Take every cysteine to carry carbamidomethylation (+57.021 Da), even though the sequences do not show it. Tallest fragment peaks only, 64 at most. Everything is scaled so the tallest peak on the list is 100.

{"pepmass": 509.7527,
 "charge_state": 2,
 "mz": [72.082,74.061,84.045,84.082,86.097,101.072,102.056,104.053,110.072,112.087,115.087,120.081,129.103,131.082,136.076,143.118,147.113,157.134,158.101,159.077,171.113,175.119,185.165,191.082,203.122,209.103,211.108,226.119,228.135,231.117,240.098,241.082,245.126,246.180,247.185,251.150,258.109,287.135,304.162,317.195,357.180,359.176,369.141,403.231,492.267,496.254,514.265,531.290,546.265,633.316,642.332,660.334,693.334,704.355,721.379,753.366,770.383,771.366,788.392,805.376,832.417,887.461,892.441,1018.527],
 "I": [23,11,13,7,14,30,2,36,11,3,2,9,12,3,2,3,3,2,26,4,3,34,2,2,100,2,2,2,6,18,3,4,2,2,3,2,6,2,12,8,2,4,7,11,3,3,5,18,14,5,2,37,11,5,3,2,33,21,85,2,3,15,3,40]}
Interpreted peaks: [(175.119, "y1"), (304.162, "y2"), (403.231, "y3"), (531.290, "y4"), (660.334, "y5"), (788.392, "y6"), (887.461, "y7"), (231.117, "b2"), (359.176, "b3"), (287.135, "y2-NH3"), (514.265, "y4-NH3"), (770.383, "y6-H2O"), (771.366, "y6-NH3"), (203.122, "a2"), (228.135, "internal VQ"), (240.098, "internal QE-H2O"), (258.109, "internal QE"), (357.180, "internal VQE"), (72.082, "V immonium"), (84.045, "E-H2O immonium"), (101.072, "Q immonium"), (102.056, "E immonium"), (104.053, "M immonium"), (112.087, "R-NH3 immonium")]
Proposed sequence: MVQEQVER
How sure: 99%
Modifications: none; Formula: C41H71N13O15S; Calculated monoisotopic mass: 1017.4913 Da; Mass error: -0.5 ppm; Bond coverage: 7 of 7; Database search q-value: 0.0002; Protein match: Succinate dehydrogenase flavoprotein subunit (sdhA2, A0ABY3Z053); Protein positions: 433-440; Species: Streptomyces rimosus

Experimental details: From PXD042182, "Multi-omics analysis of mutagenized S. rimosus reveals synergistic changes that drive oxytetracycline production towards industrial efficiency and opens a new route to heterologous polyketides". Sample from Streptomyces rimosus subsp. rimosus. Sample details: material: cells. Digestion enzyme: trypsin. MS used: Q Exactive HF. Note that fragments of known charge are reported as if singly charged.